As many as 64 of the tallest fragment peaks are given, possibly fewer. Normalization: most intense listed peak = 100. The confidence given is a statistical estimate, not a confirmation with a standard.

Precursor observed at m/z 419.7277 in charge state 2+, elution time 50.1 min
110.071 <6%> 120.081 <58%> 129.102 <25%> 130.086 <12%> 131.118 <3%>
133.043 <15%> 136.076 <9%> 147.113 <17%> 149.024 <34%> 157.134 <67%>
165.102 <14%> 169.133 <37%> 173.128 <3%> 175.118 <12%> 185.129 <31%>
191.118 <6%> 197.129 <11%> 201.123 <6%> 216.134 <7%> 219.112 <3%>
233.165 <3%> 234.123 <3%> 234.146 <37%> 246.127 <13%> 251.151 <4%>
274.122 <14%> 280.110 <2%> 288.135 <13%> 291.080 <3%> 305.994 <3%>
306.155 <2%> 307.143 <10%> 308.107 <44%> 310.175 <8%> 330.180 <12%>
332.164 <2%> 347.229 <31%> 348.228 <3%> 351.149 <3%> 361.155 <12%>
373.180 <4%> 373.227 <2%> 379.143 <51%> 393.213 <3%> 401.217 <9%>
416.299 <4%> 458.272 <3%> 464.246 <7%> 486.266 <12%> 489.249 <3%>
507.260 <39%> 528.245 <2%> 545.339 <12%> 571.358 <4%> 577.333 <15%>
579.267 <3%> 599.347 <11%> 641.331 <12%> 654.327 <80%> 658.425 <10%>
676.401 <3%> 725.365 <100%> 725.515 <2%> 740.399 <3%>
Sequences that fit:
1) IAFC[+57.0215]ISK	very high, 99%
Modifications: carbamidomethylation on C4 | Molecular formula: C38H63N9O10S | Precursor error: -1.2 ppm | Share of listed intensity explained: 68% | Cleavages seen: 6 of 6 | Source protein: Uncharacterized protein (CD630_03100, Q18D55) | Position in protein: 203-209 | Precursor neutral mass: 837.441 Da | Order taken from the database: none
Matched peaks:
120.081 F immonium
129.102 y(1)-H2O
130.086 y(1)-NH3
133.043 C(cam) immonium
147.113 y(1)
157.134 a(2)
173.128 int IS-CO
185.129 b(2)
191.118 int AF-CO
201.123 int IS
216.134 y(2)-H2O
219.112 int AF
234.146 y(2)
246.127 int C[+57.0215]I-CO
274.122 int C[+57.0215]I
280.110 int FC[+57.0215]-CO
308.107 int FC[+57.0215]
347.229 y(3)
361.155 int C[+57.0215]IS
379.143 int AFC[+57.0215]
489.249 y(4)-H2O
507.260 y(4)
654.327 y(5)
725.365 y(6)

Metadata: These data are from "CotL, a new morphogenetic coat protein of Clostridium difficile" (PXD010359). The sample was obtained from Clostridioides difficile 630. Conditions of this sample: strain: 630; material: spores; extract: total spore proteins, urea 8 M. Proteolytic enzyme: trypsin. The fragmentation method was HCD, and the measurements were made on Q Exactive HF.